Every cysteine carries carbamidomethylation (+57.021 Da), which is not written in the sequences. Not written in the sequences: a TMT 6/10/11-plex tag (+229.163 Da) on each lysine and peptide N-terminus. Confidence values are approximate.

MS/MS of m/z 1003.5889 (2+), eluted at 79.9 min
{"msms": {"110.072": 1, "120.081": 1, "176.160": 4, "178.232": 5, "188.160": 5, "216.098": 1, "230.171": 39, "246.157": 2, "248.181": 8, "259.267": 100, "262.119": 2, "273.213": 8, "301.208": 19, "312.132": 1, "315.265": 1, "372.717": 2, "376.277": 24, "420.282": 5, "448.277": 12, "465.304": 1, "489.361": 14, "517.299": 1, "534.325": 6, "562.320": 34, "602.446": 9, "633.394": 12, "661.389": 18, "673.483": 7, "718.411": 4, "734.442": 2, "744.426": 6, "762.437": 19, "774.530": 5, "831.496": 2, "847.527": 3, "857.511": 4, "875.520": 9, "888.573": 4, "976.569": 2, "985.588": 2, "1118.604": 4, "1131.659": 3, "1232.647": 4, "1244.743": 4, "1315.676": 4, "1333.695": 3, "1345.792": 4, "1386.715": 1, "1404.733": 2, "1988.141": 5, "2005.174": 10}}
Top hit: AFNVTLENNTALLK
Probability: 99%
Modifications: only the fixed ones
Formula: C85[13C]8H154N20[15N]2O26
Calculated mass: 2005.1614 Da
Intensity explained: 66%
Bonds covered: 12 of 13
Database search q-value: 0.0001
Measured neutral mass: 2005.163 Da
Order taken from the database: E7-N8
Labelled peaks: {"intact tag": 230.171, "b3+": 562.320, "y1+": 376.277, "b5+": 762.437, "b1+": 301.208, "b4+": 661.389, "y2+": 489.361, "a4+": 633.394, "b2+": 448.277, "y3+": 602.446, "b6+": 875.520, "a1+": 273.213, "y4+": 673.483, "a3+": 534.325, "b5-H2O+": 744.426, "a2+": 420.282, "y5+": 774.530, "y10+": 1345.792, "y9+": 1244.743, "b9+": 1232.647, "y6+": 888.573, "b10-H2O+": 1315.676, "b6-H2O+": 857.511, "b8+": 1118.604, "y8+": 1131.659, "b10+": 1333.695, "a6+": 847.527, "FN internal": 262.119, "a5+": 734.442, "y7-NH3+": 985.588, "b11+": 1404.733, "b11-H2O+": 1386.715, "Imm-F": 120.081, "NT internal": 216.098}

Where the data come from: The biological material was derived from Bacillus subtilis PY79. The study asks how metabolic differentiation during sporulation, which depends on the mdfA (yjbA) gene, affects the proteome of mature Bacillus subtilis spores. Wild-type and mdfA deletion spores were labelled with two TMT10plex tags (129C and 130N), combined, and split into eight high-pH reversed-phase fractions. Conditions of this sample: strain: PY79; material: mature spores; extract: high pH reversed-phase peptide fraction; fraction: 6. enzyme=trypsin. Instrument | Orbitrap Fusion.